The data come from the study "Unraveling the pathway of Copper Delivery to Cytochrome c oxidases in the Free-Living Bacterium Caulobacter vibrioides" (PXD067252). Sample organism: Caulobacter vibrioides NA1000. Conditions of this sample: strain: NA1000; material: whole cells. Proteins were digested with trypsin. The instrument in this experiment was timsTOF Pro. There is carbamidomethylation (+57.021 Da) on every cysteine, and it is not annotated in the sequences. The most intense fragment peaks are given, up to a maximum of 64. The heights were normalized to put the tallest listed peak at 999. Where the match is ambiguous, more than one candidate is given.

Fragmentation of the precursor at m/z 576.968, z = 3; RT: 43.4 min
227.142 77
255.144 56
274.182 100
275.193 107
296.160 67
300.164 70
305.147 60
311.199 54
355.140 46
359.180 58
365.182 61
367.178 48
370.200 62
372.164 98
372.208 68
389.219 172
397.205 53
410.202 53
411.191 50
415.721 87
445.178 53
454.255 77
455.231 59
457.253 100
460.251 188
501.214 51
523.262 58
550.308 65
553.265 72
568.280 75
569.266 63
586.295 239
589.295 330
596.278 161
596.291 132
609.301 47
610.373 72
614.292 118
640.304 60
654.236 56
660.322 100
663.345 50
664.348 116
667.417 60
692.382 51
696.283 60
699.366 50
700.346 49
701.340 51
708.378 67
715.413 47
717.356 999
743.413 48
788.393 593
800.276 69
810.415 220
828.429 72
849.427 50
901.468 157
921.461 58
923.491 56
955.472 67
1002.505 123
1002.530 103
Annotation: 274.182 y2 +VR; 389.219 y3 +D; 460.251 y4 +A; 589.295 y5 +E; 660.322 y6 +A; 717.356 y7 +G; 359.180 y7^2+; 788.393 y8 +A; 901.468 y9 +L; 1002.530 y10 +T; 708.378 y13^2+ +NWI; 614.292 b5; 828.429 b7 +IT; 699.366 y13-H2O^2+; 296.160 b3-H2O; 410.202 b4-H2O; 411.191 b4-NH3; 596.278 b5-H2O; 810.415 b7-H2O; 923.491 b8-H2O; 372.164 internal ANW
Interpretation: EIANWITLAGAEADVR (almost certain, 99%)
Chemical formula: C76H121N21O25; Monoisotopic mass: 1727.8842 Da; Bond coverage: 11 of 15; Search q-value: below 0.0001; Residues whose order the peaks leave open: E1-A3, N4-W5, V15-R16